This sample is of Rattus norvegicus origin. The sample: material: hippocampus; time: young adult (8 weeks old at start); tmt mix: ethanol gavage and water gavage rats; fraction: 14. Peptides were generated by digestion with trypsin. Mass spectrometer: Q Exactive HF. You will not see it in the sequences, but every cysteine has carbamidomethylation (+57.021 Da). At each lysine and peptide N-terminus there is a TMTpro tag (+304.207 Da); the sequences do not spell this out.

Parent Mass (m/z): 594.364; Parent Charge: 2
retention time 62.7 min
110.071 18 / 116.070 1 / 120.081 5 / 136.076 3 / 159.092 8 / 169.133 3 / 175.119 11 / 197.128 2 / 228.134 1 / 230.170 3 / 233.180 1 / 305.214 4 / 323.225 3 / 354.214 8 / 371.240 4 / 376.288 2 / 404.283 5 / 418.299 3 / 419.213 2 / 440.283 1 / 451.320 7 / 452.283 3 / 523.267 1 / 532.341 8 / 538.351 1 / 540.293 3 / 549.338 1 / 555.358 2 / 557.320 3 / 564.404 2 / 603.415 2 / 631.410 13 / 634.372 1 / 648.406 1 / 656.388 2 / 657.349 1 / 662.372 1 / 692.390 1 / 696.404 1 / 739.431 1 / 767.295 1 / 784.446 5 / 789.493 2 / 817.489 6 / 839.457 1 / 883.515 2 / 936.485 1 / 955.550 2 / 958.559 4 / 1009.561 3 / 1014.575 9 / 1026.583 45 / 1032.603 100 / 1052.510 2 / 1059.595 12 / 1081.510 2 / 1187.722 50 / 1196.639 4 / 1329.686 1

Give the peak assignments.
175.119 (y1), 371.240 (y3), 557.320 (y4), 656.388 (y5), 784.446 (y6), 404.283 (b1), 532.341 (b2), 631.410 (b3), 817.489 (b4), 354.214 (y3-17), 540.293 (y4-17), 376.288 (a1), 603.415 (a3), 789.493 (a4), 1187.722 (parent), 159.092 (W immonium), 305.214 (cleaved tag)

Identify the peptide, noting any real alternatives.
  VQVWPVR	0.98

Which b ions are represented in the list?
b1, b2, b3 and b4.

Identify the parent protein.
V-type proton ATPase catalytic subunit A (Atp6v1a, A0A1W2Q641), residues 252 to 258.

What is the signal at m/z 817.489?
mz=817.489; ion=b4; description=the first 4 residues (VQVW), charge 1+